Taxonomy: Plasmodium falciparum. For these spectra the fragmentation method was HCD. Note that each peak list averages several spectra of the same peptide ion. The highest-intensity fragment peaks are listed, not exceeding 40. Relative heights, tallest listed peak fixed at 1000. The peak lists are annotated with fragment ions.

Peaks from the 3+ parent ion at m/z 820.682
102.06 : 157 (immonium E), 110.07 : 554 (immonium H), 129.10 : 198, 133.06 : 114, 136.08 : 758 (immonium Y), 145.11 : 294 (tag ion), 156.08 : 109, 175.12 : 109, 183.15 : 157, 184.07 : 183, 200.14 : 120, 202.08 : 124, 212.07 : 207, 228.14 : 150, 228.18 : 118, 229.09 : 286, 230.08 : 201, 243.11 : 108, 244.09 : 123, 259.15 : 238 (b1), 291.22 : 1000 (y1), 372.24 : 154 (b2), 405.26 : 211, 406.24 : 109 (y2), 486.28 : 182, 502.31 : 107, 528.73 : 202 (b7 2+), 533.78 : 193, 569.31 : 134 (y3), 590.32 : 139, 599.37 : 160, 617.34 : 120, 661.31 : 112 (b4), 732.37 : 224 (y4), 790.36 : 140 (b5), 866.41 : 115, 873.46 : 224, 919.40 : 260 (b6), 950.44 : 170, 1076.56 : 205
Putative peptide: [iTRAQ4plex]-NIC[Carbamidomethyl]EEEHLS[Phospho]NYDYYDK[iTRAQ4plex] 65% or [iTRAQ4plex]-NIC[Carbamidomethyl]EEEHLSNY[Phospho]DYYDK[iTRAQ4plex] 35%
Too few site-determining ions to place the modification firmly.